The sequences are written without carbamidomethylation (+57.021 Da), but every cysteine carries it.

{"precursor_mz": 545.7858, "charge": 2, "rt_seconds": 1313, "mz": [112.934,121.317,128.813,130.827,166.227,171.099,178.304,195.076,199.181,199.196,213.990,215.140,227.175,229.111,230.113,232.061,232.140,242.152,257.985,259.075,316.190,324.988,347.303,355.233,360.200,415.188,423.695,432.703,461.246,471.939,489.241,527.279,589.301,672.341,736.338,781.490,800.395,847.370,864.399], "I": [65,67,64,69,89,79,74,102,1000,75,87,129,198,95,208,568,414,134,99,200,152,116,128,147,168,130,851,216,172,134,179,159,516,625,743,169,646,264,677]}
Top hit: LLQM(+15.99)QTQGR
Conf.: near certain
PTMs: oxidation on M4
Monoisotopic mass: 1089.5601 Da
Precursor error: -2.8 ppm
Intensity explained: 70%
From protein: Dynein regulatory complex protein 10 (IQCD, Q96DY2)
Observed mass: 1089.557 Da
Order not shown by the fragments: G8-R9
Peak annotations: y_2 232.140 | y_3 360.200 | y_4 461.246 | y_5 589.301 | y_6 736.338 | y_7 864.399 | y_7^2+ 432.703 | y_8^2+ 489.241 | b_2 227.175 | b_3 355.233 | y_6-CH4SO 672.341 | y_7-CH4SO 800.395 | y_7-NH3 847.370 | y_7-H2O^2+ 423.695 | a_2 199.181 | internal QT 230.113

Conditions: Sample organism: Homo sapiens. The sample was digested using trypsin. Dissociation method: HCD.